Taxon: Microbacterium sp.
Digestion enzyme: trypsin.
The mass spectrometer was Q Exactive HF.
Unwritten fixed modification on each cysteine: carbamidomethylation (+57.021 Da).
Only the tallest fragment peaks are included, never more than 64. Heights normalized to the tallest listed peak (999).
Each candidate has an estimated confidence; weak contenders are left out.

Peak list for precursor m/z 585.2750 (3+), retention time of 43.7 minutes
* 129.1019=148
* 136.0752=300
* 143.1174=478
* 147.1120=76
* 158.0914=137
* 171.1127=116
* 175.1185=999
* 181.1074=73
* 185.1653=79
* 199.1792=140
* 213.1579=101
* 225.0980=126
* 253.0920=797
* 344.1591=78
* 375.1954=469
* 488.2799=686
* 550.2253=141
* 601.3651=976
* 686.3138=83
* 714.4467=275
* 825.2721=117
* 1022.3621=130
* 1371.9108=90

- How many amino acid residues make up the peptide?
  It has 15 residues.

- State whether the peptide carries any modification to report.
  No modifications to list.

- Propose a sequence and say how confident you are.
  DHPEACDNTLLIAER
Confidence: firm, 99%
Runners-up: n/a

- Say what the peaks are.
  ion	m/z
y1-NH3	158.0914
y1	175.1185
a2	225.0980
b2	253.0920
y3	375.1954
y4	488.2799
b5	550.2253
y5	601.3651
y6	714.4467
b7	825.2721
b9-H2O	1022.3621

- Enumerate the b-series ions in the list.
  b2, b5 and b7.

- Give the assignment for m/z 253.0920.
  m/z 253.0920 represents b2, namely the first 2 residues (DH), charge 1+.

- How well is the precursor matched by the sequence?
  -3.9 ppm, based on a calculated m/z of 585.2773.